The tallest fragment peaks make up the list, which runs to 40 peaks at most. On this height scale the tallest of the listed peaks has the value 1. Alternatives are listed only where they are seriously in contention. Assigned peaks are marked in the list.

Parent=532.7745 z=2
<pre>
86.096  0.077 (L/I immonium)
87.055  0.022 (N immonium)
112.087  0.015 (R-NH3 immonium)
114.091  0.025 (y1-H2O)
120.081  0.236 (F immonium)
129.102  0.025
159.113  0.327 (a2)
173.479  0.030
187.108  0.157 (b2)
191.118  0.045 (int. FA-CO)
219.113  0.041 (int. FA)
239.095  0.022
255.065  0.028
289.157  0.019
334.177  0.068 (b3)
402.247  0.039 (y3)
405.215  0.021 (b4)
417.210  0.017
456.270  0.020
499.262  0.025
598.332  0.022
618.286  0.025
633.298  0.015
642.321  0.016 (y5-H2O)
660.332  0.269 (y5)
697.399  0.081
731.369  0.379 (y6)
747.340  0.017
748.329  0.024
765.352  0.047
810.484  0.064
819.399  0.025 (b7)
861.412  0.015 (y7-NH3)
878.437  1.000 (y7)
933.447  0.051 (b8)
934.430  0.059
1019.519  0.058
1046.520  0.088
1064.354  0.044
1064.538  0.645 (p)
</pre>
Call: SVFAEERNL (99%)
Modified residues: none
Calculated mass: 1063.5298 Da
Matched intensity: 83%
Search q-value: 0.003
Taxon: Homo sapiens

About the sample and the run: The sample was sourced from Homo sapiens. Sample details: run type: fraction series; strain: SK-N-MC expressing HLA-A*02:01; material: cells; health: Ewing sarcoma; treatment: untreated; extract: HLA class I peptides (bb7.2 immunoprecipitation); fraction: 9. These are peptides measured without any protease digest. What were the spectra measured on? Orbitrap Fusion.